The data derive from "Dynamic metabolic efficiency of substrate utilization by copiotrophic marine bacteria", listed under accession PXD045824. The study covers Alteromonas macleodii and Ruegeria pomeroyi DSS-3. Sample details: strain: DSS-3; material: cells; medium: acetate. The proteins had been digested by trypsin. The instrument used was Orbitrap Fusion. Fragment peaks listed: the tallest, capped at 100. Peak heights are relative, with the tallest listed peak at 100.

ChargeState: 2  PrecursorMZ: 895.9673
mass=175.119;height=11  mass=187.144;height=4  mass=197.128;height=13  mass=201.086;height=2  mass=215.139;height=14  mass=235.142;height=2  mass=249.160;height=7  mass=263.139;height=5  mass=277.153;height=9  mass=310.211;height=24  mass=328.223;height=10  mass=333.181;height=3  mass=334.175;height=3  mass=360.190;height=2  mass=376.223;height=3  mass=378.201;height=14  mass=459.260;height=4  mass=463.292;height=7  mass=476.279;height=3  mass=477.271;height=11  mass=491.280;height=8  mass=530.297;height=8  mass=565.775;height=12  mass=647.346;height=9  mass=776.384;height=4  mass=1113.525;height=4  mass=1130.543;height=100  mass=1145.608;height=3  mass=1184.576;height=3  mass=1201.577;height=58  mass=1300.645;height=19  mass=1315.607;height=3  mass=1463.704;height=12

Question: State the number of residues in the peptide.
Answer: 16 residues.

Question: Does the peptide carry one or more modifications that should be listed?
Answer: No modification to report.

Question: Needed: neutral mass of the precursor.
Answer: That works out to 1789.920 Da: (m/z − 1.00728) × 2.

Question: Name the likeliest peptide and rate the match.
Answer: ITLYVAPQEEGNSTLR
How sure: 99%

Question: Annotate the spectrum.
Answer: 175.12 -> y1 | 476.28 -> y4 | 647.35 -> y6 | 776.38 -> y7 | 1130.54 -> y10 | 565.78 -> y10²⁺ | 1201.58 -> y11 | 1300.65 -> y12 | 1463.70 -> y13 | 215.14 -> b2 | 328.22 -> b3 | 491.28 -> b4 | 459.26 -> y4-NH3 | 1113.53 -> y10-NH3 | 197.13 -> b2-H2O | 310.21 -> b3-H2O | 1184.58 -> b11-NH3 | 187.14 -> a2 | 463.29 -> a4 | 235.14 -> int YV-CO | 249.16 -> int LY-CO | 263.14 -> int YV | 277.15 -> int LY | 334.18 -> int YVA | 360.19 -> int TLY-H2O | 376.22 -> int LYV | 378.20 -> int TLY | 477.27 -> int TLYV

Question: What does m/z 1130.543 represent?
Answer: The ion at m/z 1130.543 is y10, corresponding to the last 10 residues (PQEEGNSTLR), charge 1+.

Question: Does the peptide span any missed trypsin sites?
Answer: No missed cleavages.

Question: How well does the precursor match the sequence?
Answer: Theory gives m/z 895.9678; the error is then -0.5 ppm.